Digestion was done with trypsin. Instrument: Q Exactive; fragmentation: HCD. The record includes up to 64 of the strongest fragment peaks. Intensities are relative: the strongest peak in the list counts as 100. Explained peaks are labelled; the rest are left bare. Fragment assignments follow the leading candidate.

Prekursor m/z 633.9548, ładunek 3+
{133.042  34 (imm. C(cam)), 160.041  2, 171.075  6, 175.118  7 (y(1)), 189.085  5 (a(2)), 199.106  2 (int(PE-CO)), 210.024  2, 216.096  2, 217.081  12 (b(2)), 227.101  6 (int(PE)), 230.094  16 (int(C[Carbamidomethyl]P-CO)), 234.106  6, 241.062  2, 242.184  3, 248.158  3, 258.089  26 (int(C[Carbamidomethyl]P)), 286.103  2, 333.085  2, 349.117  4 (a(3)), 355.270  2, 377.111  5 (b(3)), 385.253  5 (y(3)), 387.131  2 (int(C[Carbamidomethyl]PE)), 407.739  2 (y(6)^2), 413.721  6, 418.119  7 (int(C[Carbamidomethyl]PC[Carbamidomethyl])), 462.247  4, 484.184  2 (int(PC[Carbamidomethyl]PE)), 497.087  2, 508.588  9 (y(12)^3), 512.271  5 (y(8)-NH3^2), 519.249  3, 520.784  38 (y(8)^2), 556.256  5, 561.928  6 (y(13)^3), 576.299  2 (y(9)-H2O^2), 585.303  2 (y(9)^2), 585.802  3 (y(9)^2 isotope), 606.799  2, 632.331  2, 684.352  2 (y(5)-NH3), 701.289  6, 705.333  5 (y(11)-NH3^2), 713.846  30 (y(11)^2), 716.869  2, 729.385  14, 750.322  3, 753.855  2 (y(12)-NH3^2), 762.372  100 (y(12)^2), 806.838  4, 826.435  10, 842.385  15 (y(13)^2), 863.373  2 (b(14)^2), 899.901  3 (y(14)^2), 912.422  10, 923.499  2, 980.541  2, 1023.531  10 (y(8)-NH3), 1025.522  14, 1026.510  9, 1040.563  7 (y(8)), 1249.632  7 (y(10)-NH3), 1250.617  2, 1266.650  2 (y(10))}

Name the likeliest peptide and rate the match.
- TDC[Carbamidomethyl]PC[Carbamidomethyl]PEPELC[Carbamidomethyl]RPIR [99%]